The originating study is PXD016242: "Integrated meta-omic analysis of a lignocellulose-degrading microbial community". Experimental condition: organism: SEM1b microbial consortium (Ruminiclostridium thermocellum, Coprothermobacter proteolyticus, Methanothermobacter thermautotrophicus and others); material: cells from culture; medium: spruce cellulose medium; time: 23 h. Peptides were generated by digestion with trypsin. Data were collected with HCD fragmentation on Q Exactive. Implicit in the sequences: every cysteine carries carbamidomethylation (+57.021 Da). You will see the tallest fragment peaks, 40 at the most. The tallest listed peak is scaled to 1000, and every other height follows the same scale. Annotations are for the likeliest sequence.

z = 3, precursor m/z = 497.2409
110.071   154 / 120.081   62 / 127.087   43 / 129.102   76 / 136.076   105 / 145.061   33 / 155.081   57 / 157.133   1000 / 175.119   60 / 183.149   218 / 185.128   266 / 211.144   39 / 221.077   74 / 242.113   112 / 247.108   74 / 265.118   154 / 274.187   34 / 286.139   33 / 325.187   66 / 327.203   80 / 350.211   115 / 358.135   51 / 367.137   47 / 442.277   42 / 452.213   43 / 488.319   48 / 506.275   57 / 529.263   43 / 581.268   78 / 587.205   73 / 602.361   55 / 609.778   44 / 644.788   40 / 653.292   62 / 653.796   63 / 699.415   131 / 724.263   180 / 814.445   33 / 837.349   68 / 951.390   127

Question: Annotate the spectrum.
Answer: y2 +SD at 221.077 | y3 +H at 358.135 | y5 +ND at 587.205 | y6 +H at 724.263 | y7 +I at 837.349 | y8 +N at 951.390 | y10^2+ +PI at 581.268 | y11^2+ +G at 609.778 | y12^2+ +S at 653.292 | b2 +AL at 185.128 | a2 at 157.133 | internal GP-CO at 127.087 | internal SG at 145.061 | internal GP at 155.081 | internal PI-CO at 183.149 | internal PI at 211.144 | internal SGP at 242.113 | internal PIN at 325.187 | internal HND at 367.137 | Imm-H at 110.071 | y12^2+ isotope at 653.796

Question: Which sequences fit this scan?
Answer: ALSGPINIHNDHSD (near certain)

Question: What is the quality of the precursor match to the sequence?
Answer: Calculated m/z 497.2392 implies an error of +3.5 ppm.

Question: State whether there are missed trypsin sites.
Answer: Missed cleavages: none.